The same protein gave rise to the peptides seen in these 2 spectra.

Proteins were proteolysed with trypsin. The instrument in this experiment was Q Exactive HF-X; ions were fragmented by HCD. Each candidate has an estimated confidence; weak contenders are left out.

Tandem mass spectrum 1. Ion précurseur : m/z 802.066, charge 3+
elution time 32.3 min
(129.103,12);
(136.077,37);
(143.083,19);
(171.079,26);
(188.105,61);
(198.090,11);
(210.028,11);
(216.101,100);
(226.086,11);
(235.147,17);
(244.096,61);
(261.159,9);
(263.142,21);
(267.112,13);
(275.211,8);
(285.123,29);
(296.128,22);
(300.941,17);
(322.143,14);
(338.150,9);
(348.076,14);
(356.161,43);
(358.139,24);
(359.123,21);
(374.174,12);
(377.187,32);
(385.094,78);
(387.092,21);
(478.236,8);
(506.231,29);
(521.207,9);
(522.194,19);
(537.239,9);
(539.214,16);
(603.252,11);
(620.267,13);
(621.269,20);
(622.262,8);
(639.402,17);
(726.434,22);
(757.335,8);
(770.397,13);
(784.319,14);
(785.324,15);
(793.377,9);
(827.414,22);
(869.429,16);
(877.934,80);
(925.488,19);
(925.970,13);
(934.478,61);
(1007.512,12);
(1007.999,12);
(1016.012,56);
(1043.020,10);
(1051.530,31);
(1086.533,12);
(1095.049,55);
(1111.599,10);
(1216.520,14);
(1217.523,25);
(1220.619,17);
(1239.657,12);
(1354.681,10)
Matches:
  NTSAYITNNADQSVNGDHNLKK - confident, 99%
Assigned peaks:
216.101: b2
877.934: y16²⁺
244.096: int(DQ)
934.478: y17²⁺
188.105: a2
1016.012: y18²⁺
1095.049: y20²⁺
356.161: b4-H2O
136.077: immonium Y
1051.530: y19²⁺
285.123: b3-H2O
827.414: y15²⁺
925.488: y8
639.402: y5
869.429: y16-NH3²⁺
322.143: int(SAY)
925.970: y17-NH3²⁺
770.397: y14²⁺
374.174: b4
1086.533: y20-NH3²⁺
129.103: y1-H2O
1239.657: y11
198.090: b2-H2O
1043.020: y19-NH3²⁺
1111.599: y10
1354.681: y12
537.239: b5
275.211: y2

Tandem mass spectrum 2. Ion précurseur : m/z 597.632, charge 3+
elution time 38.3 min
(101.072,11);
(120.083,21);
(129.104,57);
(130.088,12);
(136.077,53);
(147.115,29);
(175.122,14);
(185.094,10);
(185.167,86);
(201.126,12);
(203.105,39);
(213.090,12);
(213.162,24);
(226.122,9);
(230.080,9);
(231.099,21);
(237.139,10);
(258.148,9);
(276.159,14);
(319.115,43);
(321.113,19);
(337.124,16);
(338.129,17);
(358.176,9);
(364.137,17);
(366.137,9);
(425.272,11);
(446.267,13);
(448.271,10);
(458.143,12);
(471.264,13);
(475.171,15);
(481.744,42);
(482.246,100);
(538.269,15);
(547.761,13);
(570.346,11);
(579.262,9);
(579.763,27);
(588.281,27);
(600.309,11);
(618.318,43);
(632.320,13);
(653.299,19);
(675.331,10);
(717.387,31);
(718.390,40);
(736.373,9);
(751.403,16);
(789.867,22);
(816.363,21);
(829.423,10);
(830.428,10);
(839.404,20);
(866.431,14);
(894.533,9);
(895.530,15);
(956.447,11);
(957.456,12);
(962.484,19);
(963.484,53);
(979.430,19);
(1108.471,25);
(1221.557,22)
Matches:
  IVNDKLEYYDNNYK - confident, 99%
Assigned peaks:
185.167: a2
129.104: y1-H2O
136.077: immonium Y
147.115: y1
1108.471: y8
213.162: b2
1221.557: y9
789.867: y12²⁺
816.363: y6
839.404: y13²⁺
979.430: y7
653.299: y5
538.269: y4
471.264: int(NDKL)
130.088: y1-NH3
675.331: y10²⁺
358.176: int(NDK)

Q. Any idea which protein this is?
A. Enterotoxin (KII88_03905, A0AB35FYU5, Leuconostoc gelidum).

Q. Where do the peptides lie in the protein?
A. IVNDKLEYYDNNYK (487-500), NTSAYITNNADQSVNGDHNLKK (621-642).

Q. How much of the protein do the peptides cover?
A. The peptides cover 36 of the 842 residues, i.e. 4%.